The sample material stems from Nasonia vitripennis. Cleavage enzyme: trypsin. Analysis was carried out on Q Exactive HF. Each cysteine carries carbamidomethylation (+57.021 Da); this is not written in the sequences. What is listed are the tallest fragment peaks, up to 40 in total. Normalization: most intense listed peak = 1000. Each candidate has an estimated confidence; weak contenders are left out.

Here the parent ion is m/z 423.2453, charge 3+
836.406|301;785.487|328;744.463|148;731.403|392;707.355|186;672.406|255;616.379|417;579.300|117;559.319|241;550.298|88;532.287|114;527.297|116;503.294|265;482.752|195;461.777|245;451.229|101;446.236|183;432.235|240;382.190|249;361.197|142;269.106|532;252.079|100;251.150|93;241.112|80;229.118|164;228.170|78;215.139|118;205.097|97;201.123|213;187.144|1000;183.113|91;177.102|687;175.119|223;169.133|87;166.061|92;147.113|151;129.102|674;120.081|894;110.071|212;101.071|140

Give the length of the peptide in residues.
Residue count: 11.

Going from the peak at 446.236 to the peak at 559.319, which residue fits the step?
The step is 113.083; leucine or isoleucine (L/I) has residue mass 113.084 and matches it.

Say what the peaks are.
m/z 147.113: y1
m/z 446.236: y4
m/z 559.319: y5
m/z 672.406: y6
m/z 785.487: y7
m/z 461.777: y8++
m/z 527.297: y9++
m/z 215.139: b2
m/z 129.102: y1-H2O
m/z 201.123: y2-NH3
m/z 187.144: a2
m/z 382.190: int IMH
m/z 110.071: imm(H)

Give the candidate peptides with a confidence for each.
TIMHLIINNAK 99%

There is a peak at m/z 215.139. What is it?
The peak at m/z 215.139 is b2: the first 2 residues (TI), charge 1+.

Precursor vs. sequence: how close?
Theory gives m/z 423.2446; the error is then +1.8 ppm.

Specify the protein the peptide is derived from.
Dynamin (A0A7M7Q164), residues 703 to 713; number of other genes with the same peptide: 13.